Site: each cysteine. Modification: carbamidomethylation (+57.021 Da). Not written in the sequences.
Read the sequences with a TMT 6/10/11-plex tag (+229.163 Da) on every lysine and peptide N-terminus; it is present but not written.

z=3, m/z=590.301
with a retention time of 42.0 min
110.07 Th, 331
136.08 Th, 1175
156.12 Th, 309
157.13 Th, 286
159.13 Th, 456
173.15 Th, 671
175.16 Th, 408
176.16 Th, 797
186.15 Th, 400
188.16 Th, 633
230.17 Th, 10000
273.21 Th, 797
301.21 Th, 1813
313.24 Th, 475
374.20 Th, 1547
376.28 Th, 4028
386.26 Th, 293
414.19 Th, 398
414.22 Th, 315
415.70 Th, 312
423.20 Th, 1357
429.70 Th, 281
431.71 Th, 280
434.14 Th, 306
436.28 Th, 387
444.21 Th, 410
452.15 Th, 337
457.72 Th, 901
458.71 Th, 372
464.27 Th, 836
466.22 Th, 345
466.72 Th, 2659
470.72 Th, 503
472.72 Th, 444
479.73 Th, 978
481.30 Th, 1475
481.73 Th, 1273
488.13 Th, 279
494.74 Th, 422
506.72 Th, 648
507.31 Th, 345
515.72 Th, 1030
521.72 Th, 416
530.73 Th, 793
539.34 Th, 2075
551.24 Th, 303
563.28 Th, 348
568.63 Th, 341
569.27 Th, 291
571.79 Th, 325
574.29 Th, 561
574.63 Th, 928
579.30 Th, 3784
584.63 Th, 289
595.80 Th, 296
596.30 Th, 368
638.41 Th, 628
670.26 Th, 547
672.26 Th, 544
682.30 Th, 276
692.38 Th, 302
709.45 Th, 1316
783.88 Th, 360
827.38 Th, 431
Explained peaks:
- 376.28: y1 +K
- 539.34: y2 +Y
- 638.41: y3 +V
- 709.45: y4 +A
- 431.71: y5^2+ +D(+37.95)
- 595.80: y8^2+ +LQS
- 301.21: b1 +A
- 464.27: b2 +Y
- 579.30: b3 +D
- 692.38: b4 +L
- 423.20: y5-NH3^2+
- 466.22: y6-H2O^2+
- 273.21: a1
- 436.28: a2
- 584.63: p-NH3^3+
- 444.21: int DLQS
- 136.08: immonium Y
- 230.17: whole tag
- 596.30: y8^2+ iso1
Likeliest peptide: AYDLQSDAVYK, carrying a calcium ion in place of two protons (+37.947 Da) at an undetermined site
P(correct): 0.90
Other contenders: none
Protein match: Nebulin (Neb, A0A571BF58) | Protein positions: 3856-3866 | Protein's organism: Mus musculus

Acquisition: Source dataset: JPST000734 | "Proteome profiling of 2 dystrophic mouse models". Sample source (organism): Mus musculus. The sample: strain: C57BL/6 background; material: tibialis anterior muscle; health: mixed: healthy and Duchenne muscular dystrophy models; time: 80 weeks of age; multiplexed genotypes: wild type, mdx, mdx52 (3 mice each); fraction: IEF fraction 27. Peptides were generated by digestion with trypsin. The instrument in this experiment was Q Exactive; ions were fragmented by HCD.